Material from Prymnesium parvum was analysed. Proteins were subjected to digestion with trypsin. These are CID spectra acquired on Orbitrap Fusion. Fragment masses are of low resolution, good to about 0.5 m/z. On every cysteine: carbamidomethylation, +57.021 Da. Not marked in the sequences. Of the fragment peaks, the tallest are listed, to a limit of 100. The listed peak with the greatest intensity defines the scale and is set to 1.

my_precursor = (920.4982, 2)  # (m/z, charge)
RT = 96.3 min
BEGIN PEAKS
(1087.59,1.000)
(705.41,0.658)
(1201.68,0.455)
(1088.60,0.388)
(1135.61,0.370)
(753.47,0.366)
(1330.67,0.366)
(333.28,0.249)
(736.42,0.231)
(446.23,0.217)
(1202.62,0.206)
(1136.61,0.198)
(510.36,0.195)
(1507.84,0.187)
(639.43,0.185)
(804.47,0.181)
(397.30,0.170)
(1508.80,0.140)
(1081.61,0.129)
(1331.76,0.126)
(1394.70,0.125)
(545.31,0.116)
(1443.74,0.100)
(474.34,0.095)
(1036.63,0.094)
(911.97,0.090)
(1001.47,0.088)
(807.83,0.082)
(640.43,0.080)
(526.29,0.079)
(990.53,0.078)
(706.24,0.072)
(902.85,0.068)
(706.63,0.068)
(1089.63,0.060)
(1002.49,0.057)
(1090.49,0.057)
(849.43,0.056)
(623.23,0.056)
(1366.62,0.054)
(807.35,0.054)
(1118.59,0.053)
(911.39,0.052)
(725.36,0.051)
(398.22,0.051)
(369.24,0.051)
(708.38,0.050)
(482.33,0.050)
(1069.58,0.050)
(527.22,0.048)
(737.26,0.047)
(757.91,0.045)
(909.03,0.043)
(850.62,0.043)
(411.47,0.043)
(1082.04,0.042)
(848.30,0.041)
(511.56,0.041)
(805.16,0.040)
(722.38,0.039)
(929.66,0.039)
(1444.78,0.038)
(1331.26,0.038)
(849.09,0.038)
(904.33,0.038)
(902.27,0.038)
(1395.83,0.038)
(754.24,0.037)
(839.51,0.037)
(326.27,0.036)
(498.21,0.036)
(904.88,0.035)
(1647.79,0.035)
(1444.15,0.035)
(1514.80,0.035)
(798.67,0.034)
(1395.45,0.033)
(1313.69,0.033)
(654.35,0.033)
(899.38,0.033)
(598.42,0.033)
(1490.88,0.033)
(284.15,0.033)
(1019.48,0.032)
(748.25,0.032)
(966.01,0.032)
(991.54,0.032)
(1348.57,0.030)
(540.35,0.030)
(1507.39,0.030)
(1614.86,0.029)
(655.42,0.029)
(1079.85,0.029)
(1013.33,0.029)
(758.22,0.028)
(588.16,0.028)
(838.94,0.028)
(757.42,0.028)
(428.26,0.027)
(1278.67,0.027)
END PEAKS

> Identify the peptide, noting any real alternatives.
IIVAIENPADVCVISAR
Reliability: near certain, 99%

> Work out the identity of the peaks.
1087.59: y10, 705.41: y6, 1201.68: y11, 1088.60: y10 isotope, 1135.61: b11, 753.47: b7, 1330.67: y12, 333.28: y3, 736.42: b7-NH3, 446.23: y4, 1202.62: y11 isotope, 1136.61: b11 isotope, 510.36: b5, 1507.84: b14, 639.43: b6, 804.47: y7, 397.30: b4, 1508.80: b14 isotope, 1394.70: b13, 545.31: y5, 1443.74: y13, 1036.63: b10, 807.83: y15++, 640.43: b6 isotope, 990.53: y9, 706.24: y6 isotope, 1118.59: b11-NH3, 398.22: b4 isotope, 369.24: a4, 482.33: a5, 1069.58: y10-H2O, 737.26: b7-NH3 isotope, 757.91: y14++, 722.38: y13++, 326.27: b3, 1514.80: y14, 1313.69: y12-NH3, 1490.88: b14-NH3, 1019.48: b10-NH3, 991.54: y9 isotope, 428.26: y4-H2O, 1278.67: b12-NH3